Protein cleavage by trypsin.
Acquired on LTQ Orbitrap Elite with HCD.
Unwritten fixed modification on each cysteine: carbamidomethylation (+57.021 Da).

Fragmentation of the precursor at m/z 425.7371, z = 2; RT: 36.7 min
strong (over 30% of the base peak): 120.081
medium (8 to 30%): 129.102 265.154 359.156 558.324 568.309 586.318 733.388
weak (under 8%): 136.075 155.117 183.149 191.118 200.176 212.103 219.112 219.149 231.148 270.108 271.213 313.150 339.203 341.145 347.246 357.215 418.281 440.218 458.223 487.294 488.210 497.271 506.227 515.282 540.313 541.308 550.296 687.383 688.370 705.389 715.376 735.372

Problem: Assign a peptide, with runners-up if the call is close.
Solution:
1. KVEGTAFV, probability 95%

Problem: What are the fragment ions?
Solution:
265.154,y2 +FV
357.215,b3 +KVE
515.282,b5 +GT
586.318,b6 +A
733.388,b7 +F
339.203,b3-H2O
497.271,b5-H2O
568.309,b6-H2O
715.376,b7-H2O
200.176,a2
558.324,a6
705.389,a7
191.118,int(AF-CO)
219.112,int(AF)
359.156,int(EGTA)
120.081,Imm-F